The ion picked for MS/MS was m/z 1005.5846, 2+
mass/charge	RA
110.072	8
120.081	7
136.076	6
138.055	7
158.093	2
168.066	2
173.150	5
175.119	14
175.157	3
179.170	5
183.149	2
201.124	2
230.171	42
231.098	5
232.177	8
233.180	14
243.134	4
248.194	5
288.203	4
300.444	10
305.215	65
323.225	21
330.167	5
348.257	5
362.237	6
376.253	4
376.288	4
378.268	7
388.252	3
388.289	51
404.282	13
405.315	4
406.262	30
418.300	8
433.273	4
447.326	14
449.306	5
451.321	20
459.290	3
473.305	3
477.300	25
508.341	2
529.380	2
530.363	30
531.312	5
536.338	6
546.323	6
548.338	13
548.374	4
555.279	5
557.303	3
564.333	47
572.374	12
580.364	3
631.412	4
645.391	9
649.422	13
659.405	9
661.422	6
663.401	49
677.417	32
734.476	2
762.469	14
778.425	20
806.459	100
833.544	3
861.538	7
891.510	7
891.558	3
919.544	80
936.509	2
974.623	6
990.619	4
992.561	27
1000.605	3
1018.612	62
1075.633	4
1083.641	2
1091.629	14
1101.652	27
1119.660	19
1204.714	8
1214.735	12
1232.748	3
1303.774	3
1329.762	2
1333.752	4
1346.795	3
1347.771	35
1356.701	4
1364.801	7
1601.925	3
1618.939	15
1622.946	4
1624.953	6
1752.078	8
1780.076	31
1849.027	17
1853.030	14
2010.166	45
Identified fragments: y2 231.098; y3 663.401; y4 778.425; y5 891.510; y6 992.561; y7 1091.629; y7²⁺ 546.323; y8 1204.714; y9 1333.752; b1 406.262; b2 477.300; b3 564.333; b4 677.417; b5 806.459; b6 919.544; b7 1018.612; b8 1119.660; b9 1232.748; b10 1347.771; b11 1780.076; y3-H2O 645.391; b2-H2O 459.290; b4-H2O 659.405; b7-H2O 1000.605; b8-H2O 1101.652; b9-H2O 1214.735; b10-H2O 1329.762; a1 378.268; a2 449.306; a3 536.338; a4 649.422; a7 990.619; a11 1752.078; precursor 2010.166; int SI 201.124; int IE 243.134; int SIE 330.167; int K(tmtpro)P 530.363; int DK(tmtpro) 548.338; int LDK(tmtpro) 661.422; int TLDK(tmtpro) 762.469; whole tag 305.215
Best hit: (tmtpro)-TASIEIVTLDK(tmtpro)PD - 99%
PTMs: a TMTpro tag on the N-terminus and a TMTpro tag on K11
Molecular formula: C77[13C]14H154N16[15N]4O29
Calculated monoisotopic mass: 2009.1542 Da
Precursor mass error: +0.2 ppm
Matched intensity: 67%
Bond coverage: 11 of 12
Source protein: Titin (TTN, Q8WZ42)
Protein positions: 24239-24251
Taxon: Homo sapiens
Observed mass: 2009.155 Da
Termini: one end was not made by the enzyme
Order not fixed by the main ion series: P12-D13

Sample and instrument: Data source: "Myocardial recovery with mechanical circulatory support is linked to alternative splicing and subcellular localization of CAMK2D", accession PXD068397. Derived from Homo sapiens. Proteins were subjected to digestion with trypsin. The measurements were made on Q Exactive HF-X. Multiply charged fragments may be listed at their singly charged m/z, since the data were charge-deconvoluted.